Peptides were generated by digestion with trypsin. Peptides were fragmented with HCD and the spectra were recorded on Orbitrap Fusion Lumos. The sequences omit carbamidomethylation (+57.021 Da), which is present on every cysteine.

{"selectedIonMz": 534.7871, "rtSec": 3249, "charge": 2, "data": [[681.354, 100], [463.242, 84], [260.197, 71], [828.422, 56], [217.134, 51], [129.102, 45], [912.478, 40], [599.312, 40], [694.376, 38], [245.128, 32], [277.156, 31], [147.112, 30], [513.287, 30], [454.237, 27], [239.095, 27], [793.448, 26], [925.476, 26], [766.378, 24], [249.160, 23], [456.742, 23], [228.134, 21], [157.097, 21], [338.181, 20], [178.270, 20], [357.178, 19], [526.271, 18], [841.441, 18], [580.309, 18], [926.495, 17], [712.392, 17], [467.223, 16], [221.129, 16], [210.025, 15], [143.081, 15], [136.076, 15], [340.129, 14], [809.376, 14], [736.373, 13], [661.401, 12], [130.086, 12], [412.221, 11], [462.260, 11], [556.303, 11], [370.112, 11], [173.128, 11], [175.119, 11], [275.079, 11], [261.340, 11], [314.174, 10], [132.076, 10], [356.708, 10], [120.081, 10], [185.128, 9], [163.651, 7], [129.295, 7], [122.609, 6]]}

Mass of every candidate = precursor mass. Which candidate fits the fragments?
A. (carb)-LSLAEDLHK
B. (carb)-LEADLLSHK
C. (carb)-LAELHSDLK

Final answer: C, (carb)-LAELHSDLK. The b and y ions that match come to 4 for A, 7 for B and 13 for C.

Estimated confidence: 0.85
Peak assignments:
ion	m/z
a1	129.10
y1-NH3	130.09
y1	147.11
b1	157.10
b2	228.13
y2	260.20
int. LHS	338.18
y6++	356.71
b3	357.18
y7-H2O++	412.22
y8++	456.74
y4	462.26
int. ELHS	467.22
precursor-NH3++	526.27
y5	599.31
y6-H2O	694.38
y6	712.39
b7	809.38
y7	841.44
y8	912.48